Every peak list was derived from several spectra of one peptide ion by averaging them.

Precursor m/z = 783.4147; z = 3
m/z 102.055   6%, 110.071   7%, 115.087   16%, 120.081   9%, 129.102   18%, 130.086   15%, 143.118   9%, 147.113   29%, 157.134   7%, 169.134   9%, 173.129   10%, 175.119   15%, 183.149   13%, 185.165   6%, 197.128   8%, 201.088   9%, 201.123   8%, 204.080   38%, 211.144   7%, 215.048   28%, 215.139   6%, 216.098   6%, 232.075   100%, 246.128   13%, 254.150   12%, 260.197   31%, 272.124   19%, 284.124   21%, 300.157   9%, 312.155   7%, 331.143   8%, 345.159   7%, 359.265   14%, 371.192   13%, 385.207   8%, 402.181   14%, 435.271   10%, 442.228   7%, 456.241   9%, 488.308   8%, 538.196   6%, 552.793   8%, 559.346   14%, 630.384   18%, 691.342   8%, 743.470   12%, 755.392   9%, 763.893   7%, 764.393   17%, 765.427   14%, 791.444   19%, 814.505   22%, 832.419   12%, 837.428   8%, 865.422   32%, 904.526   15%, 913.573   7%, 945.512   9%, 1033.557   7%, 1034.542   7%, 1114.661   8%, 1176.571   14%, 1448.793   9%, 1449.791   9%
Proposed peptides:
* AC(cam)IGIITNPVNT(ph)TVAIAAEVLK 45%
* AC(cam)IGIITNPVNTT(ph)VAIAAEVLK 30%
* AC(cam)IGIIT(ph)NPVNTTVAIAAEVLK 25%
Same sequence; the site is what is uncertain.
Organism: Escherichia coli
Peaks accounted for for the first candidate:
m/z 102.055   6% (imm. E), 110.071   7% (?), 115.087   16% (?), 120.081   9% (?), 129.102   18% (y1-H2O), 130.086   15% (y1-NH3), 143.118   9% (?), 147.113   29% (y1), 157.134   7% (?), 169.134   9% (?), 173.129   10% (?), 175.119   15% (?), 183.149   13% (?), 185.165   6% (?), 197.128   8% (?), 201.088   9% (?), 201.123   8% (?), 204.080   38% (a2), 211.144   7% (?), 215.048   28% (?), 215.139   6% (?), 216.098   6% (?), 232.075   100% (b2), 246.128   13% (?), 254.150   12% (?), 260.197   31% (y2), 272.124   19% (internal AAE), 284.124   21% (?), 300.157   9% (internal AEV), 312.155   7% (?), 331.143   8% (internal C(cam)IG), 345.159   7% (b3), 359.265   14% (y3), 371.192   13% (internal AAEV), 385.207   8% (internal IAAE), 402.181   14% (b4), 435.271   10% (?), 442.228   7% (?), 456.241   9% (?), 488.308   8% (y4), 538.196   6% (?), 552.793   8% (?), 559.346   14% (y5), 630.384   18% (y6), 691.342   8% (?), 743.470   12% (y7), 755.392   9% (?), 763.893   7% (?), 764.393   17% (?), 765.427   14% (?), 791.444   19% (?), 814.505   22% (y8), 832.419   12% (?), 837.428   8% (?), 865.422   32% (?), 904.526   15% (?), 913.573   7% (y9), 945.512   9% (?), 1033.557   7% (?), 1034.542   7% (?), 1114.661   8% (?), 1176.571   14% (?), 1448.793   9% (?), 1449.791   9% (?)

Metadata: The sample was prepared from Escherichia coli. Note that fragmentation was by HCD.